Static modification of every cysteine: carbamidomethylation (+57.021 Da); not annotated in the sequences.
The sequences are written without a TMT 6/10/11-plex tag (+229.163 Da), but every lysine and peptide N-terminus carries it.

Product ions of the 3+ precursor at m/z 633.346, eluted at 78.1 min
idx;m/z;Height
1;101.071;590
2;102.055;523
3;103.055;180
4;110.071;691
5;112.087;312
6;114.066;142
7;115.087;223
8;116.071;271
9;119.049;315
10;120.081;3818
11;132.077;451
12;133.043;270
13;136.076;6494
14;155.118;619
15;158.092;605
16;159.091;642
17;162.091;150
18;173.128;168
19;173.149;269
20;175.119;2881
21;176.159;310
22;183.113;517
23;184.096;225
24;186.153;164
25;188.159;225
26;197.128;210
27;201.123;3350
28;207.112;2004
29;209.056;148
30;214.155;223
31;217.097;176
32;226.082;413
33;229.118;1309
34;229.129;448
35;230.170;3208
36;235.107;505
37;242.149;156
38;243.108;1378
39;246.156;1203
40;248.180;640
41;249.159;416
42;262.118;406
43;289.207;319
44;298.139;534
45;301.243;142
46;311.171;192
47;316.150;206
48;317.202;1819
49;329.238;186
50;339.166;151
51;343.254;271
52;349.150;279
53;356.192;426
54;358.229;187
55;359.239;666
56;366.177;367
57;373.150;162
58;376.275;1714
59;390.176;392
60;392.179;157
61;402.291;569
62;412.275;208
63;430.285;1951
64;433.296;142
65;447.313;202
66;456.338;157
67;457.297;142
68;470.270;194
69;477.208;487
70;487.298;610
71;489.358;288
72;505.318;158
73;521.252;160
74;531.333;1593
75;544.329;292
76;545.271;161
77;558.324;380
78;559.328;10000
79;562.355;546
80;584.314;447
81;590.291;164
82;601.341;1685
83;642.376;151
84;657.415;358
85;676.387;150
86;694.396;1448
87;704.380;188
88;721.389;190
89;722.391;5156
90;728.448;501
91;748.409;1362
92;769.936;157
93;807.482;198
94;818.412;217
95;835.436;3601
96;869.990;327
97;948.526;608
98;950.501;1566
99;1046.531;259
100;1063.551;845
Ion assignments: y1 (175.119), y2 (246.156), y3 (359.239), y4 (487.298), y5 (601.341), y6 (748.409), y7 (835.436), y8 (948.526), y9 (1063.551), b1 (317.202), b2 (430.285), b3 (559.328), b4 (722.391), b6 (950.501), y1-NH3 (158.092), y2-NH3 (229.129), y4-NH3 (470.270), y5-NH3 (584.314), y7-NH3 (818.412), y9-NH3 (1046.531), b2-H2O (412.275), b4-H2O (704.380), a1 (289.207), a2 (402.291), a3 (531.333), a4 (694.396), internal-LS-CO (173.128), internal-LS-H2O (183.113), internal-LS (201.123), internal-SF-CO (207.112), internal-QI-CO (214.155), internal-SF-H2O (217.097), internal-LD (229.118), internal-SF (235.107), internal-QI (242.149), internal-NQ (243.108), internal-FN (262.118), internal-DLS-H2O (298.139), internal-DLS (316.150), internal-SFN (349.150), internal-NQI (356.192), internal-FNQ (390.176), internal-YLD (392.179), internal-SFNQ (477.208), immonium Q (101.071), immonium E (102.055), immonium R-NH3 (112.087), immonium F (120.081), immonium Y (136.076), whole tag (230.170)
Sequence: SLEYLDLSFNQIAR
Assignment confidence: secure
Molecular formula: C83[13C]4H137N20[15N]O26 | Backbone bonds with an ion: 13 of 13 | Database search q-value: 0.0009 | Protein match: Lumican (LUM, P51884) | Residues the ladder does not order: none

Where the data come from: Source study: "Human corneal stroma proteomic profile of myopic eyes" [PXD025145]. The sample was prepared from Homo sapiens. Conditions of this sample: run type: fraction series; material: corneal stroma tissue (surgical lenticule); clinical group: myopia; tmt channels: low myopia (3 pools) and high myopia (3 pools); fraction: fraction 14. Digest: trypsin. Precursors were fragmented using HCD; instrument: Q Exactive.